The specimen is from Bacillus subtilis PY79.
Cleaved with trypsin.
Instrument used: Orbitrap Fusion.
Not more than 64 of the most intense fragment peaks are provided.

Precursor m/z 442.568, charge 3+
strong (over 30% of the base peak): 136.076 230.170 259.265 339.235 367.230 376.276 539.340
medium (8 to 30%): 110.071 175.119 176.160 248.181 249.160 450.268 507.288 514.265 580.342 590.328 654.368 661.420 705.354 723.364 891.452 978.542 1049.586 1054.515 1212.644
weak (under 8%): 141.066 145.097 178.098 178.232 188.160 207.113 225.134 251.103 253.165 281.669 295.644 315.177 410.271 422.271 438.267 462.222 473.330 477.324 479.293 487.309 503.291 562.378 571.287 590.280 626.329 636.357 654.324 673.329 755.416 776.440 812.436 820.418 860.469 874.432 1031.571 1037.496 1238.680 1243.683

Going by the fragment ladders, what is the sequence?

Neutral precursor mass: 1324.682 Da, from m/z 442.568 at charge 3+.

y series, read from the C-terminus, starting from water plus a proton (19.018):
y1 376.276: +357.258 = K(+229.16)
y2 539.340: +163.064 = Y
y3 654.368: +115.028 = D
y4 755.416: +101.048 = T
y5 812.436: +57.020 = G
Taking the last y ion from MH+ leaves 513.25 = a gap consistent with H + M(+15.99), after taking off the terminal +229.16

Take a proton (1.007) as the start and read the b series from the N-terminus:
b1 367.230: +366.223 = H with the terminal +229.16
b2 514.265: +147.035 = M(+15.99)
b3 571.287: +57.022 = G

[+229.1629]-HM[+15.9949]GTDYK[+229.1629] is the matched peptide, and its calculated mass is 1324.685 Da.

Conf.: 0.99
Annotation:
immonium H: 110.071
immonium Y: 136.076
cleaved tag: 230.170
a1: 339.235
b1: 367.230
y1: 376.276
b2-64: 450.268
b3-64: 507.288
b2: 514.265
y2: 539.340
b3: 571.287
y3-18: 636.357
b4-18: 654.324
y3: 654.368
b5-64: 723.364
y4: 755.416
y5: 812.436